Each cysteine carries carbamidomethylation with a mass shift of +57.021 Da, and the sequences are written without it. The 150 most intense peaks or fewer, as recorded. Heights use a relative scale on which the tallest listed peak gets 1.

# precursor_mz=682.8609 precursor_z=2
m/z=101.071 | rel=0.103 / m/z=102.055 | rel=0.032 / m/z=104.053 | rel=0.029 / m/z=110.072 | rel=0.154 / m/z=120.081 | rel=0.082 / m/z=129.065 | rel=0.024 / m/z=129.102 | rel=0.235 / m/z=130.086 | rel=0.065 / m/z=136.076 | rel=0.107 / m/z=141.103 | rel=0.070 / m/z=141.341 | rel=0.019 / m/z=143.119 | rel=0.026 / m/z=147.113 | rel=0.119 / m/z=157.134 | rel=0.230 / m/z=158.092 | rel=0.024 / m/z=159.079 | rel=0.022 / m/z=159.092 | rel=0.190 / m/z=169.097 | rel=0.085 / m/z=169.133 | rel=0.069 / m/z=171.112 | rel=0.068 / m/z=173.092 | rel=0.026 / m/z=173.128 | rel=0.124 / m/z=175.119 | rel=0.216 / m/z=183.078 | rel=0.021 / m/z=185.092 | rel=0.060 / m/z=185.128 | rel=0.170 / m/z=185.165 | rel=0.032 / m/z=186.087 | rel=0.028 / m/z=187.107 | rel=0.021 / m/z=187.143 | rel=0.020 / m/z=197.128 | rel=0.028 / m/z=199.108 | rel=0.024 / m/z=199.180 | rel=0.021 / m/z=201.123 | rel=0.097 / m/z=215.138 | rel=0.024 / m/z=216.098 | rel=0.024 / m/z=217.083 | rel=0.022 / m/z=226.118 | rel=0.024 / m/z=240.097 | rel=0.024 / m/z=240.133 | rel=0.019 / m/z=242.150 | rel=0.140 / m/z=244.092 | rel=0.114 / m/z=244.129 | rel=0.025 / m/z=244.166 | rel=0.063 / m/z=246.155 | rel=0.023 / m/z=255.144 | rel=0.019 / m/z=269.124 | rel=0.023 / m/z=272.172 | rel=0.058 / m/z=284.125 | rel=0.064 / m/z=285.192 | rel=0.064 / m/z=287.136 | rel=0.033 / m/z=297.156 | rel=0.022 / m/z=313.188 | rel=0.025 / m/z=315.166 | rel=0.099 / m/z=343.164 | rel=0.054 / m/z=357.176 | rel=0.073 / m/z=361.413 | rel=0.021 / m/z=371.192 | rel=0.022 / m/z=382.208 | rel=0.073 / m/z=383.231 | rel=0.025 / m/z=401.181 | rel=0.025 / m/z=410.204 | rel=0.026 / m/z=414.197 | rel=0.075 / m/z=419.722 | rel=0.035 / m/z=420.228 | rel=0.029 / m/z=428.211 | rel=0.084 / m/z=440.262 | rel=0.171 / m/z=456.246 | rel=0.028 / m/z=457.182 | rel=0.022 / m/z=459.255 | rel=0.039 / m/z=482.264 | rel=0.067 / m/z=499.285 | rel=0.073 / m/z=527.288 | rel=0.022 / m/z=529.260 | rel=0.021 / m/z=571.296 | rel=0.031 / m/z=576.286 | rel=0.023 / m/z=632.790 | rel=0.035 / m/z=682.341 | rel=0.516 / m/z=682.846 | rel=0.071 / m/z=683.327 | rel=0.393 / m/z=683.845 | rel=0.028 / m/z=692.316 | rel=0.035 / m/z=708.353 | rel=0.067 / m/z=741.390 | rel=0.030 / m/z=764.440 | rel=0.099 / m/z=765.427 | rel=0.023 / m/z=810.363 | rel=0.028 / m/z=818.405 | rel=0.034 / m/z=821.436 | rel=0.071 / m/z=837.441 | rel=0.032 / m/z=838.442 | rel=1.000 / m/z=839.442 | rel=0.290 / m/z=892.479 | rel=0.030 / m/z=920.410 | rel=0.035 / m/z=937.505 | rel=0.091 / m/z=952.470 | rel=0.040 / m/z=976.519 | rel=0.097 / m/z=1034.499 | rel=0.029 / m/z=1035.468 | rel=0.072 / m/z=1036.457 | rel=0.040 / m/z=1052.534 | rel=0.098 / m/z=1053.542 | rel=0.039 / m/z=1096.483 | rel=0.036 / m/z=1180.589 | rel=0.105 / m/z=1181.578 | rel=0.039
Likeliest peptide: ALGADVPTAEPAPR (prob. 0.99)
Chemical formula: C59H97N17O20; Monoisotopic mass: 1363.7096 Da; Mass error: -1.7 ppm; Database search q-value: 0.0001; Protein match: Daunorubicin resistance ABC transporter, ATP-binding subunit (MXAN_5317, Q1D1K5); Position in protein: 314-327; Precursor neutral mass: 1363.707 Da
Peaks accounted for: y1 175.119 | y2 272.172 | y4 440.262 | y7 741.390 | y7 2+ 371.192 | y8 838.442 | y8 2+ 419.722 | y9 937.505 | y10 1052.534 | y12 1180.589 | b2 185.128 | b3 242.150 | b4 313.188 | b5 428.211 | b6 527.288 | y1-NH3 158.092 | y2-NH3 255.144 | b5-H2O 410.204 | a2 157.134 | a4 285.192 | a6 499.285 | int GAD 244.092 | int GADV 343.164 | int LGAD 357.176 | imm. E 102.055 | y8 2+ M+1 420.228 | y8 M+1 839.442 | y10 M+1 1053.542

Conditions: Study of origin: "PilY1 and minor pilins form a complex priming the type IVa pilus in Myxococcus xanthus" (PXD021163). The sample was obtained from Myxococcus xanthus DK 1622. Protease for the digest: trypsin. MS instrument: Q Exactive.